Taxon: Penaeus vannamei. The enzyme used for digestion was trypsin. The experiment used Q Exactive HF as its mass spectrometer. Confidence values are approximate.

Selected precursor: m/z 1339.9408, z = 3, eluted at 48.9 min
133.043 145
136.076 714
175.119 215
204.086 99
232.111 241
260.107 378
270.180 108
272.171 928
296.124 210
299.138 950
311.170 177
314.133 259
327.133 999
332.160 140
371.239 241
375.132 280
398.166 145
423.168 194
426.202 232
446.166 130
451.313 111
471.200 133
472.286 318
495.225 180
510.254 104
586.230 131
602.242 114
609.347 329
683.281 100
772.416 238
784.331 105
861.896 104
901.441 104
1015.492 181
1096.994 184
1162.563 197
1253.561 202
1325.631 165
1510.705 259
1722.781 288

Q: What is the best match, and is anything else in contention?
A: YYVC[Carbamidomethyl]VDASGDGVLLPSEPVNC[Carbamidomethyl]PDGQYFNEYHTVPR (confidence 0.99)

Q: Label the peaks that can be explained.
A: 327.13 is b2; 299.14 is a2; 272.17 is y2; 136.08 is imm(Y); 260.11 is int. VC[Carbamidomethyl]; 609.35 is y5; 472.29 is y4; 1722.78 is y14; 375.13 is int. C[Carbamidomethyl]VD; 1510.71 is y12; 314.13 is int. PSE; 371.24 is y3; 232.11 is int. VC[Carbamidomethyl]-CO; 772.42 is y6; 426.20 is b3; 175.12 is y1; 296.12 is int. PSE-H2O; 1253.56 is y21++; 1162.56 is y9; 423.17 is int. YVC[Carbamidomethyl]; 1096.99 is y18++; 1015.49 is y8; 311.17 is int. PVN; 1325.63 is y10; 133.04 is imm(C(cam)); 398.17 is int. PDGQ; 471.20 is int. PVNC[Carbamidomethyl]; 586.23 is b4; 270.18 is int. GVL; 861.90 is y14++; 510.25 is int. PSEPV; 683.28 is int. PVNC[Carbamidomethyl]PD

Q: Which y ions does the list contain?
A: y1, y2, y3, y4, y5, y6, y8, y9, y10, y12, y14, y18 and y21.